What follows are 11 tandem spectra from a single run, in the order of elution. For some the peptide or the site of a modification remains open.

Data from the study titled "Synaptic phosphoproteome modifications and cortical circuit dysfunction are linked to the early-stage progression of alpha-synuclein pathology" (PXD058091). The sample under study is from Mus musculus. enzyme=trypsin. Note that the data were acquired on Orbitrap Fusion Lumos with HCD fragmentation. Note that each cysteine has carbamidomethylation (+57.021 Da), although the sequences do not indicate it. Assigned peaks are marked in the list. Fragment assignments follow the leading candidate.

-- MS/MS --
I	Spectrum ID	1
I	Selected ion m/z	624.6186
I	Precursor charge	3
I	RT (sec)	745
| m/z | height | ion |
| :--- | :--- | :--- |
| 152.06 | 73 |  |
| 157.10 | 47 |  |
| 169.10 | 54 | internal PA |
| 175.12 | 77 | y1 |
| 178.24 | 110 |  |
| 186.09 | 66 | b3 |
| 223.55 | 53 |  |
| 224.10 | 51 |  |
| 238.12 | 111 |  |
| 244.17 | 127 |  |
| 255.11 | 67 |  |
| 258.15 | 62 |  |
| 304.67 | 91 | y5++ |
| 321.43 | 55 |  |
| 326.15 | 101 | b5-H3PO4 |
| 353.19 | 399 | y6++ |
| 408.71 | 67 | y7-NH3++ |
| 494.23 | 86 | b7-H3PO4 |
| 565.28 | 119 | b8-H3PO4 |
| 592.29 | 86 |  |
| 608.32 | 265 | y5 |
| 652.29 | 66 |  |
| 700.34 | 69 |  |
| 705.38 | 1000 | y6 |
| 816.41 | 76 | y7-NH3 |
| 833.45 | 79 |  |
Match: AGGAS(ph)PAASSTTQPPAQHR (0.85) or AGGASPAASS(ph)TTQPPAQHR (0.05)
The doubt is over which residue is modified.
PTMs: phosphorylation on S5
Chemical formula: C73H119N26O30P
Theoretical neutral mass: 1870.8323 Da
Cleavages seen: 4 of 18
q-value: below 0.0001

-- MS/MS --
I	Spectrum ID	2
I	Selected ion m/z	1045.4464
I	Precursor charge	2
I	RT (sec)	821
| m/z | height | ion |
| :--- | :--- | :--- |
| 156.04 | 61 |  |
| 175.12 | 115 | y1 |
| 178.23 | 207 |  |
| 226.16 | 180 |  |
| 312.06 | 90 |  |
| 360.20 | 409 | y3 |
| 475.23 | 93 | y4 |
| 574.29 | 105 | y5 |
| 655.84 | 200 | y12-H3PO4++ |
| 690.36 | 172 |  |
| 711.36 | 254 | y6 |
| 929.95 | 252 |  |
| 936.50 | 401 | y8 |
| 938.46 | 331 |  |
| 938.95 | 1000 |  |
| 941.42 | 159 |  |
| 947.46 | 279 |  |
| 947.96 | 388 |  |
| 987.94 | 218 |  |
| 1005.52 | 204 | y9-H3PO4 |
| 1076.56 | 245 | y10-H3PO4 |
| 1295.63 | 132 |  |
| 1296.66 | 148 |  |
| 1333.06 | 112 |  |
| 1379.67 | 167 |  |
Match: QIASDS(ph)PHAS(ph)PKHVDANR (0.80) or QIAS(ph)DSPHAS(ph)PKHVDANR (0.20)
The doubt is over which residue is modified.

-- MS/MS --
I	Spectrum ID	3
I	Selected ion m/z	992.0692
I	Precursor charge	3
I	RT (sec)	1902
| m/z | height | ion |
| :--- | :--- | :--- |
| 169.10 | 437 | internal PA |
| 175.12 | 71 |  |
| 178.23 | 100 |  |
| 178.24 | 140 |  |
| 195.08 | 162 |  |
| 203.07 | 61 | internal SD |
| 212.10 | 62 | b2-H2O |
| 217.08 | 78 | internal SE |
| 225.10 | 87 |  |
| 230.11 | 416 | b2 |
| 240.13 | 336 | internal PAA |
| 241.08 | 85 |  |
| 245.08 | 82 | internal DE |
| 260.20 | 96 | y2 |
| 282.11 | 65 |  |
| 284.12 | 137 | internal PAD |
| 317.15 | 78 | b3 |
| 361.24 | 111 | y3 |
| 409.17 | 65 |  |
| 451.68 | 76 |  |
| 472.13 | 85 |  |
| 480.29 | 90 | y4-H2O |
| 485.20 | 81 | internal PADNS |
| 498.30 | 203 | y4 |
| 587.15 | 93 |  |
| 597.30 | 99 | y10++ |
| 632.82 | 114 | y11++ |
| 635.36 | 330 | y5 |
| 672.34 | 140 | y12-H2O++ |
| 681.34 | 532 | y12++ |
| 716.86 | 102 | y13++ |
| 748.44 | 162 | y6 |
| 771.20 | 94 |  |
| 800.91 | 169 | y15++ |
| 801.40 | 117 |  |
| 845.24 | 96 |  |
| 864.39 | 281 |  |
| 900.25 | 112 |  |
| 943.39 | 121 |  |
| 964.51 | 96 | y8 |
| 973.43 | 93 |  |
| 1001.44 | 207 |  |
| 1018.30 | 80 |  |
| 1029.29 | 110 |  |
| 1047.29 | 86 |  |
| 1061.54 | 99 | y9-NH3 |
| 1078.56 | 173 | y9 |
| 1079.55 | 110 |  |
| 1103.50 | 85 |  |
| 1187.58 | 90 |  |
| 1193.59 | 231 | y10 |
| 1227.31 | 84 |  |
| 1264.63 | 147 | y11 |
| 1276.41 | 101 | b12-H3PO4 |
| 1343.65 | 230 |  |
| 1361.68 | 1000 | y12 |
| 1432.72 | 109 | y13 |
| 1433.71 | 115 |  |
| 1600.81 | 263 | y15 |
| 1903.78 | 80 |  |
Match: TQSDDS(ph)GDDDEEPAAPADNSELHHTLK (0.90) or TQS(ph)DDSGDDDEEPAAPADNSELHHTLK (0.10)
The doubt is over which residue is modified.
PTMs: phosphorylation on S6
Chemical formula: C116H177N34O56P
Theoretical neutral mass: 2973.1785 Da
Cleavages seen: 14 of 26
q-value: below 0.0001

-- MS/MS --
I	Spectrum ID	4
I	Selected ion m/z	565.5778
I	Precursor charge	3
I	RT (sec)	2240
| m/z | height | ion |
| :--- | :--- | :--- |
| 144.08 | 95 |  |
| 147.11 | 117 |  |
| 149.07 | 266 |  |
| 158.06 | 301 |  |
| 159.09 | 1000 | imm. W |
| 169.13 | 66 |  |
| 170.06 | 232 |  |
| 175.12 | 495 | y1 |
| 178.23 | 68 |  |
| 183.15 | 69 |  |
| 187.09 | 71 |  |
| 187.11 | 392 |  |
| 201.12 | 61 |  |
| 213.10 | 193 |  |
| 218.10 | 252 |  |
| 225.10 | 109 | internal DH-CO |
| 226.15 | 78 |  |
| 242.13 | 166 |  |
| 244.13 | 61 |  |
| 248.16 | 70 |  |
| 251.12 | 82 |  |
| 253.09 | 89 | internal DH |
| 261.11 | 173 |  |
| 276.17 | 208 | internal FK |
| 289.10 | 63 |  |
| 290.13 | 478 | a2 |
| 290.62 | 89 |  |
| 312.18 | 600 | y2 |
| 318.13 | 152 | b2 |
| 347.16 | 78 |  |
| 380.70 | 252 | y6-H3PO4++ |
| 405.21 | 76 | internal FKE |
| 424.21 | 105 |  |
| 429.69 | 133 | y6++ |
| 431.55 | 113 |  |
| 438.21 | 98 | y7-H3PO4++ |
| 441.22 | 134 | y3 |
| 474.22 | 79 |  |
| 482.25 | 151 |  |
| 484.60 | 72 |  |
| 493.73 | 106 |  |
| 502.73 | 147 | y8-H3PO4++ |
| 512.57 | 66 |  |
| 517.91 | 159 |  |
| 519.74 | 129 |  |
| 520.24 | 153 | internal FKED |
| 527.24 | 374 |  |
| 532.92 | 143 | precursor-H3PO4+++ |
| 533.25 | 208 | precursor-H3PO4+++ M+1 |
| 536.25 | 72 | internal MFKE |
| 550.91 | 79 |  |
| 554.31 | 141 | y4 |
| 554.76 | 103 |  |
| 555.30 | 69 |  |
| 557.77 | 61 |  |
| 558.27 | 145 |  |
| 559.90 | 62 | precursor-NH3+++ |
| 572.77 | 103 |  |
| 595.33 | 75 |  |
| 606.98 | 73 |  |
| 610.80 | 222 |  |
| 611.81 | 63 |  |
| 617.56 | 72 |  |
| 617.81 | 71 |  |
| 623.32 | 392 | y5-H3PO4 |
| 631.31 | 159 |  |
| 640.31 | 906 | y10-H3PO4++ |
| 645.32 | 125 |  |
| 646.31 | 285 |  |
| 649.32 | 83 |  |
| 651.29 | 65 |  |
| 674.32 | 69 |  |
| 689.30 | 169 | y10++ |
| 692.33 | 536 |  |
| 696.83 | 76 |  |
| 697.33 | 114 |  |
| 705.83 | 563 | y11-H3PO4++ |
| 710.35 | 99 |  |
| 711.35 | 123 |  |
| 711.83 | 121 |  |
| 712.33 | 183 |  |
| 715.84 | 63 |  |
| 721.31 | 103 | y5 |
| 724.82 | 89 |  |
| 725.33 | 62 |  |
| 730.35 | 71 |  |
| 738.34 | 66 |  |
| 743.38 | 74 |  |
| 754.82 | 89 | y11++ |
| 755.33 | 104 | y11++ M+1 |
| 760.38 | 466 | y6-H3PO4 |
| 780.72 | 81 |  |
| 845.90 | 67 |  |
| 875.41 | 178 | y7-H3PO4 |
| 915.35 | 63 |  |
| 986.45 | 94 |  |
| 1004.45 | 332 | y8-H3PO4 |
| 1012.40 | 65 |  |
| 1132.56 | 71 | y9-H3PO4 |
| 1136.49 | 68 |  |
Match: WMFKEDHS(ph)LEHR (0.99)
PTMs: phosphorylation on S8
Chemical formula: C72H104N21O23PS
Theoretical neutral mass: 1693.7072 Da
Cleavages seen: 8 of 11
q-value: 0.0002

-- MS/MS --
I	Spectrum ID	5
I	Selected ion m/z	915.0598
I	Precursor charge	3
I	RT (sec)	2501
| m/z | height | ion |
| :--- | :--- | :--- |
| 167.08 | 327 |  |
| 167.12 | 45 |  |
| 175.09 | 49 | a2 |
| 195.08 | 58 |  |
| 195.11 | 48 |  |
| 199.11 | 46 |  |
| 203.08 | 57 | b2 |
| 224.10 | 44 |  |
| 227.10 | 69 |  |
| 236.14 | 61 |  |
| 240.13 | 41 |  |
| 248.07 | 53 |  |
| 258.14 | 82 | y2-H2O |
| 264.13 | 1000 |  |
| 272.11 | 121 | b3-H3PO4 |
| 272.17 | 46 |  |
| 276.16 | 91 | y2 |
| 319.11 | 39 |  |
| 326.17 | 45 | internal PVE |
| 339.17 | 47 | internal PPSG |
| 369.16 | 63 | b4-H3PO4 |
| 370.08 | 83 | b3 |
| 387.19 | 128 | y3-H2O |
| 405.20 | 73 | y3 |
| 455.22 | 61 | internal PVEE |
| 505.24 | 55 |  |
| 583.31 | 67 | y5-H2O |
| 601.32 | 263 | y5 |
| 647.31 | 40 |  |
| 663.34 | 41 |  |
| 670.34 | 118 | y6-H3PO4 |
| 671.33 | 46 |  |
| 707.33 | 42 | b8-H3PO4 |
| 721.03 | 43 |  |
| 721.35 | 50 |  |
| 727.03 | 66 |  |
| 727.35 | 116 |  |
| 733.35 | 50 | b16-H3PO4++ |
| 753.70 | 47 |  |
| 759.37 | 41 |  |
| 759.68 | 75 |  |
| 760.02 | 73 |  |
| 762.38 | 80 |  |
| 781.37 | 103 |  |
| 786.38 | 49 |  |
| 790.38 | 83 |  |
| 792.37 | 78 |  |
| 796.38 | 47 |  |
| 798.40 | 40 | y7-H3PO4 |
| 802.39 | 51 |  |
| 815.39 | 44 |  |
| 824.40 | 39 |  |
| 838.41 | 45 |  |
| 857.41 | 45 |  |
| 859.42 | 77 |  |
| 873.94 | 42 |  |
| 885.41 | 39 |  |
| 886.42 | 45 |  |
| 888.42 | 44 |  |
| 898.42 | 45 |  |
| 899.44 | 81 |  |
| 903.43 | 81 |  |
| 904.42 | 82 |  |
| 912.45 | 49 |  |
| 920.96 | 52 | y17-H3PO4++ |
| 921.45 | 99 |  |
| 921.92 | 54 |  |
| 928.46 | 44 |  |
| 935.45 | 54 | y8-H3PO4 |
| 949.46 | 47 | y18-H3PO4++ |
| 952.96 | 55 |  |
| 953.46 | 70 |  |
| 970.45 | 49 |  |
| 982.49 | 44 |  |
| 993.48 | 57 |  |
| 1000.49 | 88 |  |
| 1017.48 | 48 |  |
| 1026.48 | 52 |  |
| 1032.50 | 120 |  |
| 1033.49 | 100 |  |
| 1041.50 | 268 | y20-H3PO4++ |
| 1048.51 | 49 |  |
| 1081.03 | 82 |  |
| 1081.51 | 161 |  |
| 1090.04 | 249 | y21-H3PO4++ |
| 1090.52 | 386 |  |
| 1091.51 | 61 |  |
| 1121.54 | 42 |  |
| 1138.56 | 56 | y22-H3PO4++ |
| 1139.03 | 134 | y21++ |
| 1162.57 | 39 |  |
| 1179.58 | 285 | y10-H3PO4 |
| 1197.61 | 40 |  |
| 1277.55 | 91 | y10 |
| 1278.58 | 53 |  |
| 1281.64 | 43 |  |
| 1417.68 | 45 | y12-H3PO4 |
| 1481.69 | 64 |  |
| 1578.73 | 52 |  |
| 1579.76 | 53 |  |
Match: MAS(ph)PPPSGPPSAAHTPFHQS(ph)PVEEK (0.99)
PTMs: phosphorylation on S3 and phosphorylation on S20
Chemical formula: C114H173N31O42P2S
Theoretical neutral mass: 2742.1550 Da
Cleavages seen: 7 of 24

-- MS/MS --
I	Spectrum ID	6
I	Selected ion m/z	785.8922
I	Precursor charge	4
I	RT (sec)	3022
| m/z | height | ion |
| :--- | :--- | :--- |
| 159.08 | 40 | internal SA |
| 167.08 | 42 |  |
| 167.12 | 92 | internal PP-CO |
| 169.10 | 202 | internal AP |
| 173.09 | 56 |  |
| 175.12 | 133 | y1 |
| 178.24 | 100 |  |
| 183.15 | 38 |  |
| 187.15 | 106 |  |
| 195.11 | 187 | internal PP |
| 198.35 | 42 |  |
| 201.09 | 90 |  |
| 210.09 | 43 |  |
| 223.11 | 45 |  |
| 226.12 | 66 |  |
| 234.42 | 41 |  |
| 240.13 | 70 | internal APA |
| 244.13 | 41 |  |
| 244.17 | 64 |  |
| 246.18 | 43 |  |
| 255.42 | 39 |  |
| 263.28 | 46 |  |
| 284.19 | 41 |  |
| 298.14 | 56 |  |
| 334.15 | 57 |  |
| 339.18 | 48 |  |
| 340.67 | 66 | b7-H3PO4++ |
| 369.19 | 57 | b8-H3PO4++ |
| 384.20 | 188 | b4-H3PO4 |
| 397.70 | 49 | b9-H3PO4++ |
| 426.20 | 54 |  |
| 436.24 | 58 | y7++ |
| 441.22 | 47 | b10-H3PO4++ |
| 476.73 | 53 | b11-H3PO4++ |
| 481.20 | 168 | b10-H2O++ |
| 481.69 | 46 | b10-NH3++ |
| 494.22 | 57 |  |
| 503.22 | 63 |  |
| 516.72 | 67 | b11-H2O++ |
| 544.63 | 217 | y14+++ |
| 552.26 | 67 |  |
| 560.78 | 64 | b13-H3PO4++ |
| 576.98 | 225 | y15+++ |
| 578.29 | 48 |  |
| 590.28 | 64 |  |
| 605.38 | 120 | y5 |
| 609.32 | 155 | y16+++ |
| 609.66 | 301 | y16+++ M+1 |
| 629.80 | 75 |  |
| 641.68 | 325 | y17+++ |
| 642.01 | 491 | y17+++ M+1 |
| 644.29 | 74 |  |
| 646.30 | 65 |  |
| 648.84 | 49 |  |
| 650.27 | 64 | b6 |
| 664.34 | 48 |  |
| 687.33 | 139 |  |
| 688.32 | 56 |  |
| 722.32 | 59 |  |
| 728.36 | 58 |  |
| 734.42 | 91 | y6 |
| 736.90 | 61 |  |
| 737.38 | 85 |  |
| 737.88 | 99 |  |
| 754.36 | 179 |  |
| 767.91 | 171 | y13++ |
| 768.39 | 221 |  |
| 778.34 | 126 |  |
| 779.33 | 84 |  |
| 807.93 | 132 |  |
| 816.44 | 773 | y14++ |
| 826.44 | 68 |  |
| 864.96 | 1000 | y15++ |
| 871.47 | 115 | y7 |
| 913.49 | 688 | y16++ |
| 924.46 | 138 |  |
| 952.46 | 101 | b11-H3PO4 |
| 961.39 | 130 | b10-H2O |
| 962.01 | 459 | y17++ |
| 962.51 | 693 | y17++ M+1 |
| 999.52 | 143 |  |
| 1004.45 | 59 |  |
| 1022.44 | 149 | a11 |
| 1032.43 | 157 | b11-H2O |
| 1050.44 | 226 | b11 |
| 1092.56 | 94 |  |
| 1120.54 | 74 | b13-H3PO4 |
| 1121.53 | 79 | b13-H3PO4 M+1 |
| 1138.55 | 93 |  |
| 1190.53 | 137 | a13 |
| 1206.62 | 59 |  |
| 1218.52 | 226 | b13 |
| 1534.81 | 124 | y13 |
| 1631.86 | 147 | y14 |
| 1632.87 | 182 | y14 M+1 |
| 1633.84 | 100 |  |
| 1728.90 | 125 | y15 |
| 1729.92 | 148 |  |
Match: S(ph)RSAPAQGGSAPAPPPPPTHTVQHEGFLLR (0.55) or SRS(ph)APAQGGSAPAPPPPPTHTVQHEGFLLR (0.45)
The doubt is over which residue is modified.

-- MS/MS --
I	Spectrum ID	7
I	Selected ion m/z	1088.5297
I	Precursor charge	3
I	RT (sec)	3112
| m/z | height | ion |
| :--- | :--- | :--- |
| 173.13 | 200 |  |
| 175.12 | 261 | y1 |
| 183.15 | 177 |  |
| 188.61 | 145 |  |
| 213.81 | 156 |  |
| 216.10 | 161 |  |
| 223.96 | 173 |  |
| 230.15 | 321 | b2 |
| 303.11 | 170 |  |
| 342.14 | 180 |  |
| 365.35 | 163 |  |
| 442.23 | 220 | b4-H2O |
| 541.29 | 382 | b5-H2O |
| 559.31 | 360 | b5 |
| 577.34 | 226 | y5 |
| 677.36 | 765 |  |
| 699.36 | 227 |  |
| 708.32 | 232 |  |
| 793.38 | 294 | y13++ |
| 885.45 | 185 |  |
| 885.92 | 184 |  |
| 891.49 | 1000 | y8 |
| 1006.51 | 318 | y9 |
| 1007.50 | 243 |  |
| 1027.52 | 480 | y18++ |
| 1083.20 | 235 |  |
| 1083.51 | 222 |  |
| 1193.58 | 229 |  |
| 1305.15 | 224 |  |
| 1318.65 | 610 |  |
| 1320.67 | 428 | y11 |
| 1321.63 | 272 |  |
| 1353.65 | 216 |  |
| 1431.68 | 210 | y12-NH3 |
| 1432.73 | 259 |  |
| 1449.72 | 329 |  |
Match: KTETVCTFQDGALVQHQQWDGKESTITR (0.90)
PTMs: only the fixed ones
Chemical formula: C139H219N41O48S
Theoretical neutral mass: 3262.5677 Da
Cleavages seen: 9 of 27
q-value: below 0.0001

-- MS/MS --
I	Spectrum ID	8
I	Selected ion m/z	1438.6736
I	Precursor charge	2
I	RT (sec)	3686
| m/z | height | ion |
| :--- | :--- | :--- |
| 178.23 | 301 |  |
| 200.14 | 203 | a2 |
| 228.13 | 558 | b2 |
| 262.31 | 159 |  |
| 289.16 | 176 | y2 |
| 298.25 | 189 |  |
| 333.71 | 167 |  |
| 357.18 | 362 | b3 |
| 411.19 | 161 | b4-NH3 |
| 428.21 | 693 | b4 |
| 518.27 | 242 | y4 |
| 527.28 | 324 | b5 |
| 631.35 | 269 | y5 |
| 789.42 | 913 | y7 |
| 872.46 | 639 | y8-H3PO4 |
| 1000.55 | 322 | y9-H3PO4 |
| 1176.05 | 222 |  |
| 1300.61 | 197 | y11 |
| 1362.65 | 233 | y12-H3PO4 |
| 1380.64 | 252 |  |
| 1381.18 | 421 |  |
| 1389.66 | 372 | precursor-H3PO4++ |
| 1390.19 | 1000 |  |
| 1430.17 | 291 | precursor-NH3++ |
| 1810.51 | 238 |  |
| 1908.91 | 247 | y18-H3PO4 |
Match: NLEAVETLGSTSTICSDKT(ph)GTLTQNR (0.75) or NLEAVETLGSTSTICSDKTGT(ph)LTQNR (0.20)
The doubt is over which residue is modified.

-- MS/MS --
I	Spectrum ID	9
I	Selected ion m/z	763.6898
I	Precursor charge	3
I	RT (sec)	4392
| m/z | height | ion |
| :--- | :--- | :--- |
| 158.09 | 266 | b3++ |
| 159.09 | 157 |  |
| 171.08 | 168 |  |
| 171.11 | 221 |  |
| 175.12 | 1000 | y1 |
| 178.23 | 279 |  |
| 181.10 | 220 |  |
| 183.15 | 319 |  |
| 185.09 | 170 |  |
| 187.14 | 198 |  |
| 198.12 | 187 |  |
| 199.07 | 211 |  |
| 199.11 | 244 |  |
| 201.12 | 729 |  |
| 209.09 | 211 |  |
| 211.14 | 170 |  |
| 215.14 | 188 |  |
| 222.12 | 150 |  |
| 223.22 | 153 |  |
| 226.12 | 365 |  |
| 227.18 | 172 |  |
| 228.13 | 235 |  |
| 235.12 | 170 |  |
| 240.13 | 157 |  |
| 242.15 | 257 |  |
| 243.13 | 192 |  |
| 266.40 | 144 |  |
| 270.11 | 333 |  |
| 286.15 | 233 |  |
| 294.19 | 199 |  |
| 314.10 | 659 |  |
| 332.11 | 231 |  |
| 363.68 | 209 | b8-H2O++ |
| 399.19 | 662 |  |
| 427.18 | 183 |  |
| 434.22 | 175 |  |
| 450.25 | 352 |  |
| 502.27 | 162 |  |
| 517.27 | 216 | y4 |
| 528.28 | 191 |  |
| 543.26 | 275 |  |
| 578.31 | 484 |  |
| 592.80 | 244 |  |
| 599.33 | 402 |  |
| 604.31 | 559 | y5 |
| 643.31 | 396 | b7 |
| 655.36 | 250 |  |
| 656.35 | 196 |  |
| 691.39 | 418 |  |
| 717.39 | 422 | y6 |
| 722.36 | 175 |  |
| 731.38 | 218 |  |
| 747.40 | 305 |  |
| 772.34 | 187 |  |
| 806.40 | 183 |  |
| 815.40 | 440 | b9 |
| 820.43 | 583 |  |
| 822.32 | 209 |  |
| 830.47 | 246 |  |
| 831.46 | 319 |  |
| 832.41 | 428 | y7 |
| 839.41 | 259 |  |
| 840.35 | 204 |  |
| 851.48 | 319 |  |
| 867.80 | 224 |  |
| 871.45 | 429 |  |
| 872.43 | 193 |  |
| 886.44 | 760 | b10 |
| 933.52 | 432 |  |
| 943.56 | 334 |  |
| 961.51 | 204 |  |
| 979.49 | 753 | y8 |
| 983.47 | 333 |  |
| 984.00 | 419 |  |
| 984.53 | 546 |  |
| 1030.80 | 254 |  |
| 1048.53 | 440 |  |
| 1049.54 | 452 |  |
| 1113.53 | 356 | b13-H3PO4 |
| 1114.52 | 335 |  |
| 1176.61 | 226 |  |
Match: RGTGGVDTAAT(ph)GSVFDISNLDR (0.65) or RGTGGVDTAATGS(ph)VFDISNLDR (0.30)
The doubt is over which residue is modified.

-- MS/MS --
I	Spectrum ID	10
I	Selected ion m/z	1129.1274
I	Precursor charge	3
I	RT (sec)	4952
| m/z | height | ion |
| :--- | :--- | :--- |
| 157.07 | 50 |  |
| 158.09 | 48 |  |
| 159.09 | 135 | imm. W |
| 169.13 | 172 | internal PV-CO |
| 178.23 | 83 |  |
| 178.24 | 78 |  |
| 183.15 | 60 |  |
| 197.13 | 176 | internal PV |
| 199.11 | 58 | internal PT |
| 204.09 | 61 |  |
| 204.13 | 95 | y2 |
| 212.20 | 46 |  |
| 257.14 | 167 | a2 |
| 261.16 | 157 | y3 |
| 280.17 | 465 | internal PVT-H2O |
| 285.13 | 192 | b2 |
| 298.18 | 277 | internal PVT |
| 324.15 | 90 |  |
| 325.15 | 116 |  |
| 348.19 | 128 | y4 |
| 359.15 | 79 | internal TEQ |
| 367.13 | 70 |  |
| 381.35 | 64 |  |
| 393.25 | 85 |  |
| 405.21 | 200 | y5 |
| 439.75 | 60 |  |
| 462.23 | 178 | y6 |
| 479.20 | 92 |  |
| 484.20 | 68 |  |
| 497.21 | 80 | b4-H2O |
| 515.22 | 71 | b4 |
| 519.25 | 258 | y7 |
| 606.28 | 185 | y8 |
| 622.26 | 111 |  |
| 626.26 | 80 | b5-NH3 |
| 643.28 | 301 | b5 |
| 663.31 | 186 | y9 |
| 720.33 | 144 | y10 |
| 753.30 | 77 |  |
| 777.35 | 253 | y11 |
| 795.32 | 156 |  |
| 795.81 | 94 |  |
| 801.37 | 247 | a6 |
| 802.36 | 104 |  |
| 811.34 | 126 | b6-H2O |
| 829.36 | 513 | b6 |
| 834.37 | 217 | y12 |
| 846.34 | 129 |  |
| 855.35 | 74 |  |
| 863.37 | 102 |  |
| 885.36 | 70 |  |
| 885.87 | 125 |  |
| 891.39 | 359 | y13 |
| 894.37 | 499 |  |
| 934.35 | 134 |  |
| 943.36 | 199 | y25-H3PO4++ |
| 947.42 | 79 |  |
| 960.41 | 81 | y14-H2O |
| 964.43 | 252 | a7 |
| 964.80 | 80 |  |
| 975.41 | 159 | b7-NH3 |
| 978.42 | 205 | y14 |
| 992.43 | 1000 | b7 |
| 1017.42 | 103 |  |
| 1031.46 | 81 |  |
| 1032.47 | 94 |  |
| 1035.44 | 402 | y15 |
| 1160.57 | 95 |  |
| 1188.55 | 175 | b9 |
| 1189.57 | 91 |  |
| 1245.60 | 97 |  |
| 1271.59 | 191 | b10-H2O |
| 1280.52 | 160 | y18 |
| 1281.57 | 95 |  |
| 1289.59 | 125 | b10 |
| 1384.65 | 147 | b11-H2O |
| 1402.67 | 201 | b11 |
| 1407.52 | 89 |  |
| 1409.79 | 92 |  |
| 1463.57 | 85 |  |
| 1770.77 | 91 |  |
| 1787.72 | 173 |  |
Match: HFTEQWYPVTLPTGS(ph)GGS(ph)GGMGSGGGGGSGGGSGGK (0.40) or HFTEQWYPVTLPT(ph)GS(ph)GGSGGMGSGGGGGSGGGSGGK (0.35) or HFTEQWYPVTLPT(ph)GSGGS(ph)GGMGSGGGGGSGGGSGGK (0.25)
The doubt is over which residue is modified.

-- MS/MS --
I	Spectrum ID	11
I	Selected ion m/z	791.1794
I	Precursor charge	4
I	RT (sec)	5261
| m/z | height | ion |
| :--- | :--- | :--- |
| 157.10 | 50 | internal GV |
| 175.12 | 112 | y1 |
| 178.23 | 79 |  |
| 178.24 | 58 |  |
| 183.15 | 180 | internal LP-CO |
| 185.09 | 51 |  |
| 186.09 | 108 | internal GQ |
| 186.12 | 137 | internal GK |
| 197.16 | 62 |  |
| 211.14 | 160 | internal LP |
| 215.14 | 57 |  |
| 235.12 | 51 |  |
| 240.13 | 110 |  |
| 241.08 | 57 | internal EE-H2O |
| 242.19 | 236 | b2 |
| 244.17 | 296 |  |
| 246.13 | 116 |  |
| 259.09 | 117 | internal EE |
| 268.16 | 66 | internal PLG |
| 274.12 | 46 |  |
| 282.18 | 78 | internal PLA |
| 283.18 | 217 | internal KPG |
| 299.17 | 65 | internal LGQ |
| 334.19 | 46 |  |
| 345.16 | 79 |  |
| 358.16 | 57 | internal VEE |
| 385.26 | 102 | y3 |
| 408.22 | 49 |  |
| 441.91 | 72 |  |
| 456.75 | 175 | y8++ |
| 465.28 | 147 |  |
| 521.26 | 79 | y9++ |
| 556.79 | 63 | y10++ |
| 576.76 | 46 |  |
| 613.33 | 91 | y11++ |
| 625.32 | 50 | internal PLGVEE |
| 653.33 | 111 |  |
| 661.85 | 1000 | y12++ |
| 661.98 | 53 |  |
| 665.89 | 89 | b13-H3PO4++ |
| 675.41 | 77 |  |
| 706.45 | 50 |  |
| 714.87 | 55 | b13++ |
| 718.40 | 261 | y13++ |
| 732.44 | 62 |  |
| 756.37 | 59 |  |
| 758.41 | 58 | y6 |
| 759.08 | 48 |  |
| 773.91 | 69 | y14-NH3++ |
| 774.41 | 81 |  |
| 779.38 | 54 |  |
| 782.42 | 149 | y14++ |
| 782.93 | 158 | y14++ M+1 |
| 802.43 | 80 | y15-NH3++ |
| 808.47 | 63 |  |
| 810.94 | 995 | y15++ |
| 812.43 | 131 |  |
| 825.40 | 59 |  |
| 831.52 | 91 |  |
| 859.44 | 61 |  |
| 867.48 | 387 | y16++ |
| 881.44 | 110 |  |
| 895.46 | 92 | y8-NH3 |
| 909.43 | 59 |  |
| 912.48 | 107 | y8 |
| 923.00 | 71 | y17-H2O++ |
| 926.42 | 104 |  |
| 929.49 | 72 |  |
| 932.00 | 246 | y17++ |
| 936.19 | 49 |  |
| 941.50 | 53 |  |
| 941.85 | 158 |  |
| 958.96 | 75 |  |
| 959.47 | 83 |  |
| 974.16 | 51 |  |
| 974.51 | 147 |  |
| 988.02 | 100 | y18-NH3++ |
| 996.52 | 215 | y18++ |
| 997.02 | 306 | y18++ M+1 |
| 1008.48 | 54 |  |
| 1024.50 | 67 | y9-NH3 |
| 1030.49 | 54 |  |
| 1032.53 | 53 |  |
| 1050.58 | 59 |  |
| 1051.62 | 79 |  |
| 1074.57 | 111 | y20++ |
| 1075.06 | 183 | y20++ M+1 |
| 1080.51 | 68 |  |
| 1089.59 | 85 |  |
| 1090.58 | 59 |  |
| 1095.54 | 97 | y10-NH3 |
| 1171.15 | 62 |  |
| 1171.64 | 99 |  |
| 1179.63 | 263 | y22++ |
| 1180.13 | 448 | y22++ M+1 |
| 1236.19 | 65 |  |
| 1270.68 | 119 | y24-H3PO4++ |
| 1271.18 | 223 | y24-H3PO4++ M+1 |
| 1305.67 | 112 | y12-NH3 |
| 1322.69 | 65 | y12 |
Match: LKPGKS(ph)LPLGVEELGQLPLAEGPCGRPLR (0.99)
PTMs: phosphorylation on S6
Chemical formula: C137H234N39O42PS
Theoretical neutral mass: 3160.6832 Da
Cleavages seen: 17 of 28
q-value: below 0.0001